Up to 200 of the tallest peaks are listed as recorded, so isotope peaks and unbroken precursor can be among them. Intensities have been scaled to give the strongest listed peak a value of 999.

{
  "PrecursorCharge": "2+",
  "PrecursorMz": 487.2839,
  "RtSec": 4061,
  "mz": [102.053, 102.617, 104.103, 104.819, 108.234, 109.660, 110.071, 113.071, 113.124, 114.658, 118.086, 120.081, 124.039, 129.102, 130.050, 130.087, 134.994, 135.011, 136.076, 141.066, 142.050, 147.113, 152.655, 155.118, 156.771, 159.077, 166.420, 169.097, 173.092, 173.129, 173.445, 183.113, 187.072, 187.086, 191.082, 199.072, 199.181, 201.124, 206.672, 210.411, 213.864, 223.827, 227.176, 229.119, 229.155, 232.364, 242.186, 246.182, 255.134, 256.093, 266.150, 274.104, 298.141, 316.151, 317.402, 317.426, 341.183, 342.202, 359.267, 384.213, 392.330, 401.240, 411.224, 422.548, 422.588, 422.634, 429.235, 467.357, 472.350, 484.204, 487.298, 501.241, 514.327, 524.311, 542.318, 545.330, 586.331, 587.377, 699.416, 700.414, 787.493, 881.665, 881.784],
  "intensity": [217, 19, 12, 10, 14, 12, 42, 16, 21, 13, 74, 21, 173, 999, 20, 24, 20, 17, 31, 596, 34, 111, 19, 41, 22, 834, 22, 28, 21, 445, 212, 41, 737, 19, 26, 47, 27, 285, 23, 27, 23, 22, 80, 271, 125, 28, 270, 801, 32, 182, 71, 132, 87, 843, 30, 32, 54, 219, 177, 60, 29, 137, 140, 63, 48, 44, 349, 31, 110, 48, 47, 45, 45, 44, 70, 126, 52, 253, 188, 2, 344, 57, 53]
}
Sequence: GESLDLLKV (confidence 0.99)
Theoretical neutral mass: 972.5492 Da
Explained intensity: 47%
Cleavages seen: 7 of 8
Taxon: Homo sapiens
Order not fixed by the main ion series: G1-E2
Peak assignments:
y1+ 118.086
a2+ 159.077
b2+ 187.072
y2-NH3+ 229.155
y2+ 246.182
b3-H2O+ 256.093
b3+ 274.104
internal SLD-H2O 298.141
internal SLD 316.151
internal LDL 342.202
y3+ 359.267
internal SLDL 429.235
y4+ 472.350
b5-H2O+ 484.204
y5+ 587.377
y7+ 787.493

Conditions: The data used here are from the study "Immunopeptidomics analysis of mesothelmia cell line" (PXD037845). The specimen is from Homo sapiens. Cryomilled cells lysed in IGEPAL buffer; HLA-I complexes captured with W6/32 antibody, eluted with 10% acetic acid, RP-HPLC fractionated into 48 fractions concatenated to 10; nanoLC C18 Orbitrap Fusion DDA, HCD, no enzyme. No enzymatic digestion preceded the measurement of these peptides. These spectra were measured on Orbitrap Fusion.